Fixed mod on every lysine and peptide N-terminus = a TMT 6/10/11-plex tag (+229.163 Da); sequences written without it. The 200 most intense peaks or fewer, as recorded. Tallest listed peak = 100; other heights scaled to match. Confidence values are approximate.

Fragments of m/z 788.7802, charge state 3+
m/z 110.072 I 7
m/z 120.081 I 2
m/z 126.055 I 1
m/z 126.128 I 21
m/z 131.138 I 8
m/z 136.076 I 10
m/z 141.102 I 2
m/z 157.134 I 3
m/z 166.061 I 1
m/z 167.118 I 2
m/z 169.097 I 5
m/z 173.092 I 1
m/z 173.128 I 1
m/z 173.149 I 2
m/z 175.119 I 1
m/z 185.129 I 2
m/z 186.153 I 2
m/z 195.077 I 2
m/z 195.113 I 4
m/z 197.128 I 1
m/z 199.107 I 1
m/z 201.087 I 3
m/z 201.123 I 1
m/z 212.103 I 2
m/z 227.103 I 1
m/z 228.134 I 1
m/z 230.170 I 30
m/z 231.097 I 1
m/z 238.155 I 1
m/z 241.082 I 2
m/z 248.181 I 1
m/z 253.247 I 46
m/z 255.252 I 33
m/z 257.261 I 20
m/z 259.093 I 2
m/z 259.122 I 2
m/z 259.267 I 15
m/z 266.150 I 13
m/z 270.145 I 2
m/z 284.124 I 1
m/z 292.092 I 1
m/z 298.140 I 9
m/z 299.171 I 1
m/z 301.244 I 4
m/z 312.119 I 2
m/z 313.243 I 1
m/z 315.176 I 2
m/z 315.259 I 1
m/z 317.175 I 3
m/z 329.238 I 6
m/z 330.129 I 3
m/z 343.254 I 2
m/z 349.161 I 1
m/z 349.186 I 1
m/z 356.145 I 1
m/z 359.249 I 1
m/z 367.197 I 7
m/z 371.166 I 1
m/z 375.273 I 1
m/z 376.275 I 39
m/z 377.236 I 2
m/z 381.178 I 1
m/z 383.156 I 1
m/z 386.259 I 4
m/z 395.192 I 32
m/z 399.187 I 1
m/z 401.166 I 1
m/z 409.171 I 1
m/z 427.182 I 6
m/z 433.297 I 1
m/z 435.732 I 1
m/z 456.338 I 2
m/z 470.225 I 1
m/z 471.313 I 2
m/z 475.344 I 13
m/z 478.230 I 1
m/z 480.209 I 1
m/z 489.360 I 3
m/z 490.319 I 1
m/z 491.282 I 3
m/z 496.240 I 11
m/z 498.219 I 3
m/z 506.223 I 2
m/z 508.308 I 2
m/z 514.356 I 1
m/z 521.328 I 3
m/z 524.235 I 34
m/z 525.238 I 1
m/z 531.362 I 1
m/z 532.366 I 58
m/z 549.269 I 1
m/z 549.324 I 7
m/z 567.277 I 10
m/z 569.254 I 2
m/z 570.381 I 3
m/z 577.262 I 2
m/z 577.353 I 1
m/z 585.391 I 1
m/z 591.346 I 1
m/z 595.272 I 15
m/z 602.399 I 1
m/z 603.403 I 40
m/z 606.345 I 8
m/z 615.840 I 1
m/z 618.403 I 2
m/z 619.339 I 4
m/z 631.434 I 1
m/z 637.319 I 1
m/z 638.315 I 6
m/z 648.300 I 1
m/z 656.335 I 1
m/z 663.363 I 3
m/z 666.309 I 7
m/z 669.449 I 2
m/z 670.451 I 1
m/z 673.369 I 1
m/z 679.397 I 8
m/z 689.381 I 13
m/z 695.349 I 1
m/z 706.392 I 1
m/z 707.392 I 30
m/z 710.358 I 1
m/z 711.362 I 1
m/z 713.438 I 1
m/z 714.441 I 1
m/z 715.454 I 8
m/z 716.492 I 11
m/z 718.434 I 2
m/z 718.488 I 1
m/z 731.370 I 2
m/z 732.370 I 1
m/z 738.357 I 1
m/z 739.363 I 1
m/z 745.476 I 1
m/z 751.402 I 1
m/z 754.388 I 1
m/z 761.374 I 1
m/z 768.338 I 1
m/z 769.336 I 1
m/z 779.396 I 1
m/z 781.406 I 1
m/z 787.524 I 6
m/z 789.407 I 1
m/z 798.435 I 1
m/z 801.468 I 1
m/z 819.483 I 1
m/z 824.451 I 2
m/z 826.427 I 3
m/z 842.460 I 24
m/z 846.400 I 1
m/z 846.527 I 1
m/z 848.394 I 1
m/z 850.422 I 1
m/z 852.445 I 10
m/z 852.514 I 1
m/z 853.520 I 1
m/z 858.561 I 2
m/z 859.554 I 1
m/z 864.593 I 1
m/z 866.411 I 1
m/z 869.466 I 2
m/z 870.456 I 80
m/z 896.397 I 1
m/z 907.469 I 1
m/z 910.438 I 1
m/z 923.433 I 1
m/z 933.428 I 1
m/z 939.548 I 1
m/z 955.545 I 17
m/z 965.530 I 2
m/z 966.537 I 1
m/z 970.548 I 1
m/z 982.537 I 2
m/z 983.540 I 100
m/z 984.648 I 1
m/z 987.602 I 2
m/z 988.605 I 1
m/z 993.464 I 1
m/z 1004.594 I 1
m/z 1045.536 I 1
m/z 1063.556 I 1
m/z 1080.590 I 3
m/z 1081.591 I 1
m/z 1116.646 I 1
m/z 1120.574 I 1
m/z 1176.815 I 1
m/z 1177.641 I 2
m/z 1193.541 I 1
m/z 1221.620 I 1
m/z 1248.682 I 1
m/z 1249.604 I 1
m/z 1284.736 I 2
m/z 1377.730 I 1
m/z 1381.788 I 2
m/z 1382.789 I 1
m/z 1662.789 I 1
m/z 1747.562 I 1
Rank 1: VGYGTYLPPAEEAAIAGVK [99%]
Modified residues: only the fixed ones | Calculated monoisotopic mass: 2363.3142 Da | Intensity explained: 70% | Cleavages seen: 17 of 18 | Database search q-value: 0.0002 | Source protein: Elongation factor 1-gamma (KIW84_040009, A0A9D4X517) | Protein positions: 117-135 | Precursor neutral mass: 2363.319 Da
Marked peaks: 126.128 [reporter], 131.138 [reporter], 136.076 [Y immonium], 141.102 [int(PA-CO)], 157.134 [int(AI-CO)], 167.118 [int(PP-CO)], 169.097 [int(PA)], 173.092 [int(AE-CO)], 185.129 [int(AI)], 195.113 [int(PP)], 201.087 [int(AE)], 228.134 [int(AGV)], 230.170 [tag ion], 231.097 [int(EE-CO)], 241.082 [int(EE-H2O)], 259.093 [int(EE)], 266.150 [int(PPA)], 298.140 [int(PAE)], 301.244 [a1], 312.119 [int(AEE-H2O)], 329.238 [b1], 330.129 [int(AEE)], 359.249 [y1-NH3], 376.275 [y1], 386.259 [b2], 395.192 [int(PPAE)], 401.166 [int(AEEA)], 427.182 [int(PAEE)], 475.344 [y2], 498.219 [int(PAEEA)], 514.356 [y3-H2O], 521.328 [a3], 524.235 [int(PPAEE)], 525.238 [int(PPAEE) M+1], 532.366 [y3], 549.324 [b3], 569.254 [int(PAEEAA)], 585.391 [y4-H2O], 595.272 [int(PPAEEA)], 603.403 [y4], 606.345 [b4], 679.397 [a5], 689.381 [b5-H2O], 707.392 [b5], 716.492 [y5], 842.460 [a6], 852.445 [b6-H2O], 858.561 [y7], 870.456 [b6], 955.545 [a7], 965.530 [b7-H2O], 966.537 [b7-H2O M+1], 983.540 [b7], 987.602 [y8], 988.605 [y8 M+1], 1080.590 [b8], 1081.591 [b8 M+1], 1116.646 [y9], 1177.641 [b9], 1248.682 [b10], 1284.736 [y11], 1377.730 [b11], 1381.788 [y12], 1382.789 [y12 M+1]

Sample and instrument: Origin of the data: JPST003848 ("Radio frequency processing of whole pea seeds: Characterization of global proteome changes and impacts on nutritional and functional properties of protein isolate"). Sample: Lathyrus oleraceus subsp. oleraceus. Sample details: material: seed protein isolate. The digest was prepared with trypsin. Source instrument: Q Exactive.